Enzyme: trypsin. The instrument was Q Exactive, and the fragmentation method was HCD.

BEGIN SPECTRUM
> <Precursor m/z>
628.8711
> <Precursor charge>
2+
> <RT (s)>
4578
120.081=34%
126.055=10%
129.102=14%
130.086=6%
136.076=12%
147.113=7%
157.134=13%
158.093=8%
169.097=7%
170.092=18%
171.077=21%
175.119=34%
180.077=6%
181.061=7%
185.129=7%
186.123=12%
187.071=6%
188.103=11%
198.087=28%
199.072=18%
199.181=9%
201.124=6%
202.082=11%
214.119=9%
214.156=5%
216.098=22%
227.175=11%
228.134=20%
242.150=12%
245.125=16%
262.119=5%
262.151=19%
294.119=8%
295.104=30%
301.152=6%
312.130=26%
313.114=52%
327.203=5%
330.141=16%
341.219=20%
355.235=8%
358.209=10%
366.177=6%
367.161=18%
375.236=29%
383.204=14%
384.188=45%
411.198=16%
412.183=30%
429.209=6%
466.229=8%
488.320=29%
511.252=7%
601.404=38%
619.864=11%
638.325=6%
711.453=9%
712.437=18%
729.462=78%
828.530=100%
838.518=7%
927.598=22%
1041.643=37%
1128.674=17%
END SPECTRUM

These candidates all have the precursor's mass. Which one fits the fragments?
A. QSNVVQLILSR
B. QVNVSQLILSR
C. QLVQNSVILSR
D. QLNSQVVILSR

Final answer: A, QSNVVQLILSR.

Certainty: 99%
Marked peaks: 828.530 = y7, 729.462 = y6, 313.114 = b3-NH3, 601.404 = y5, 1041.643 = y9, 175.119 = y1, 412.183 = b4-NH3, 488.320 = y4, 375.236 = y3, 198.087 = b2-H2O, 312.130 = b3-H2O, 927.598 = y8, 216.098 = b2, 228.134 = internal-VQ, 341.219 = internal-VQL, 262.151 = y2, 199.072 = b2-NH3, 712.437 = y6-NH3, 1128.674 = y10, 330.141 = b3, 245.125 = y2-NH3, 411.198 = b4-H2O, 242.150 = internal-QL, 186.123 = internal-NV-CO, 619.864 = precursor-H2O(2+), 227.175 = internal-LI, 202.082 = internal-SN, 188.103 = a2, 358.209 = y3-NH3, 199.181 = internal-LI-CO, 711.453 = y6-H2O, 214.119 = internal-NV, 158.093 = y1-NH3, 355.235 = internal-QLI, 511.252 = b5-NH3, 301.152 = internal-SNV, 201.124 = internal-LS, 638.325 = b6-H2O, 429.209 = b4, 327.203 = internal-VVQ, 214.156 = internal-QL-CO